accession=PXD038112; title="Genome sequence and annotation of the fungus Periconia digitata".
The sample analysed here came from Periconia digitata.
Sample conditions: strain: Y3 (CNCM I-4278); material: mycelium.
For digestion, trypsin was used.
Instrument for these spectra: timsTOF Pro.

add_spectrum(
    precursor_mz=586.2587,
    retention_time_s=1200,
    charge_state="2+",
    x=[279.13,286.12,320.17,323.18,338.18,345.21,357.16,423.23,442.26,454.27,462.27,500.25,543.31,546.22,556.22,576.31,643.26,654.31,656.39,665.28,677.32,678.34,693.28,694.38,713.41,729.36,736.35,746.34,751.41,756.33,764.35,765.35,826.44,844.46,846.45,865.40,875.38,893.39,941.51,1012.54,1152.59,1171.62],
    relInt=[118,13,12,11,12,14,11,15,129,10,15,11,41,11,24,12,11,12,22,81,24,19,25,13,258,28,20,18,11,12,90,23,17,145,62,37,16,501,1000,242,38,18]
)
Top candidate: SLHPDDVEPY
Certainty: moderate
Measured neutral mass: 1170.503 Da
Ion assignments:
- 279.13: y2
- 320.17: b3-H2O
- 338.18: b3
- 556.22: int PDDVE
- 665.28: b6
- 736.35: a7
- 746.34: b7-H2O
- 764.35: b7
- 865.40: a8
- 875.38: b8-H2O
- 893.39: b8